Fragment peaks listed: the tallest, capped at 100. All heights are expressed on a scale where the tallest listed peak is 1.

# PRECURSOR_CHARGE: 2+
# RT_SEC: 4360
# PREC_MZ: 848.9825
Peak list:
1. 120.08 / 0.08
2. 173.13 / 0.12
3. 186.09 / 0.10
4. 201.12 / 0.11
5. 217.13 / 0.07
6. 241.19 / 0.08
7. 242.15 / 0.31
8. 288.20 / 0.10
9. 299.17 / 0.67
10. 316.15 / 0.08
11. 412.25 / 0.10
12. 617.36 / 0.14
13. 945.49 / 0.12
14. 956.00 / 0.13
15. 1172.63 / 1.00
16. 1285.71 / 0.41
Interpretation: IQGLIGGLEAQLSELR - probable
Theoretical neutral mass: 1695.9519 Da
Explained intensity: 88%
Bonds covered: 7 of 15
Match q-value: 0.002
Source protein: Keratin, type I cytoskeletal 15 (KRT15, P19012)
Position in protein: 364-379
Specificity: one end was not made by the enzyme
Order taken from the database: I1-Q2, G6-L8, E9-Q11, L12-E14, L15-R16
Peak labels: internal-LS-CO at 173.13; internal-QG at 186.09; internal-LS at 201.12; b2 at 242.15; y2 at 288.20; b3 at 299.17; b4 at 412.25; y5 at 617.36; y8 at 945.49; y11 at 1172.63; y12 at 1285.71

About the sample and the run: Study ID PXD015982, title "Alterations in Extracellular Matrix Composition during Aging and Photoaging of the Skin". The sample was sourced from Homo sapiens. Experimental condition: material: skin, forearm (sun-exposed). The protein sample was treated with trypsin for digestion. The instrument in this experiment was LTQ Orbitrap Velos.